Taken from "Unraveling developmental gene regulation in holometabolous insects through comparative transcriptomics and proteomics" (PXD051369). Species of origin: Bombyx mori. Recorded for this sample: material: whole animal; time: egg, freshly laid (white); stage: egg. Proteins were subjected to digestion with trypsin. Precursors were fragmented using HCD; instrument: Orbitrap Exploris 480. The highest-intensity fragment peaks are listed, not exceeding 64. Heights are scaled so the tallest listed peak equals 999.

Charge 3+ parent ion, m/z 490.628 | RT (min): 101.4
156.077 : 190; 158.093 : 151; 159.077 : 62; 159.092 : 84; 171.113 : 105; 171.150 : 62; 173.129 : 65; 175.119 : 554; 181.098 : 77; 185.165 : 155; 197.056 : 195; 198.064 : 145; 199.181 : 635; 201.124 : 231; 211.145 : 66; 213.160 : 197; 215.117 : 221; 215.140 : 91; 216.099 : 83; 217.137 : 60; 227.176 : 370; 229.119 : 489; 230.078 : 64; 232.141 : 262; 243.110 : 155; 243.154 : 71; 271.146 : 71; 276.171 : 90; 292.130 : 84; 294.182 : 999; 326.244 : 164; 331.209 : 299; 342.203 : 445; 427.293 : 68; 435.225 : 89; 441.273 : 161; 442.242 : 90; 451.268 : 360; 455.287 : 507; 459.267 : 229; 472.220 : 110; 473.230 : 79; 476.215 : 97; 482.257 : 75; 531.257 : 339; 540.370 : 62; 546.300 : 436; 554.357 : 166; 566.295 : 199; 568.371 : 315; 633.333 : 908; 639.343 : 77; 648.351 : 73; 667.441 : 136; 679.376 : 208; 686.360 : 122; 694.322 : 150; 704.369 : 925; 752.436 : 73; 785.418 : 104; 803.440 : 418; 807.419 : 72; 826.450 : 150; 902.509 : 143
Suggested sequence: LIVEIVVASSQVGR
Confidence: near certain
Formula: C65H116N18O20; Theoretical neutral mass: 1468.8613 Da; Share of listed intensity explained: 64%; Cleavages seen: 12 of 13; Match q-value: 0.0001; Measured neutral mass: 1468.862 Da
Ion assignments: y1-NH3 at 158.093 | internal-AS at 159.077 | internal-VA at 171.113 | y1 at 175.119 | internal-IV-CO at 185.165 | a2 at 199.181 | internal-VE-CO at 201.124 | internal-IV at 213.160 | y2-NH3 at 215.117 | internal-SQ at 216.099 | b2 at 227.176 | internal-VE at 229.119 | y2 at 232.141 | b3 at 326.244 | y3 at 331.209 | internal-IVE at 342.203 | a4 at 427.293 | internal-VEIV at 441.273 | y4-NH3 at 442.242 | b4 at 455.287 | y4 at 459.267 | y5 at 546.300 | b5 at 568.371 | y6 at 633.333 | b6 at 667.441 | y7-H2O at 686.360 | y7 at 704.369 | y8 at 803.440 | y9 at 902.509